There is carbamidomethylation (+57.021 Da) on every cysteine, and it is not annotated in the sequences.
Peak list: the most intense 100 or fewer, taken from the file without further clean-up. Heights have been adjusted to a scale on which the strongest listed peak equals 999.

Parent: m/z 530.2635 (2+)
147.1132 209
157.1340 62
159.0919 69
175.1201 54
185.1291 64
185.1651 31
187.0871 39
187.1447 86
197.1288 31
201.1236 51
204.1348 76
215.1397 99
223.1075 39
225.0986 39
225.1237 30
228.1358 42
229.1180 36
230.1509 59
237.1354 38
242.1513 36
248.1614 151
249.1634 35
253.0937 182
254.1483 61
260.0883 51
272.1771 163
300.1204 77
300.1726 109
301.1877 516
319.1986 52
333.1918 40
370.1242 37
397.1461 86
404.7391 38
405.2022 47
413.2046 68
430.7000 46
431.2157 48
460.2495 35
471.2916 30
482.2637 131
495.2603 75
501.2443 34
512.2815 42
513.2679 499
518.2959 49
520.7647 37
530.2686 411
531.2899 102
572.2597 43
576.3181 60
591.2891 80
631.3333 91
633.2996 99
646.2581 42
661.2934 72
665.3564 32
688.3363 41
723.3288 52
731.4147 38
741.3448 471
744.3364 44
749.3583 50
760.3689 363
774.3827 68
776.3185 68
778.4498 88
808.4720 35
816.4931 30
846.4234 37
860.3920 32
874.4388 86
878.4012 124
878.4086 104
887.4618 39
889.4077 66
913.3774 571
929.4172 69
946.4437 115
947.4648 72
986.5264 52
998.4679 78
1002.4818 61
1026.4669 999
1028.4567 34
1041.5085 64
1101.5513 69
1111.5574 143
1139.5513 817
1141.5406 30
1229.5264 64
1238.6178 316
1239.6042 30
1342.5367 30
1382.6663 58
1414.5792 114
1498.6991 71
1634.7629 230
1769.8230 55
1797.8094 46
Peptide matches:
- IWECGIPGK: highly likely, 90%
Calculated mass: 1058.5219 Da | Precursor mass error: -8.9 ppm | Intensity explained: 25% | Cleavages seen: 8 of 8 | Protein's organism: Sordaria macrospora
Identified fragments:
m/z 301.1877: y(3)
m/z 741.3448: b(6)-18
m/z 530.2686: parent^2+
m/z 760.3689: y(7)
m/z 147.1132: y(1)
m/z 272.1771: a(2)
m/z 946.4437: y(8)
m/z 300.1726: b(2)
m/z 631.3333: y(6)
m/z 204.1348: y(2)
m/z 159.0919: immonium W
m/z 929.4172: y(8)-17
m/z 646.2581: b(5)
m/z 471.2916: y(5)

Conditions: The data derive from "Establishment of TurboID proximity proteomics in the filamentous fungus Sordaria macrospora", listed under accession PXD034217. This sample is of Sordaria macrospora origin. Conditions of this sample: material: mycelium; medium: Sordaria Westergaard's medium with 50 nM biotin and 40 mg/L arginine; time: 4 days growth; treatment: biotin boost 10 µM, 30 min; extract: biotin affinity purification (Strep-Tactin). The peptides come from proteins digested with trypsin. Which instrument? Q Exactive HF. Where isotope peaks gave a fragment's charge, it was converted to its singly charged m/z.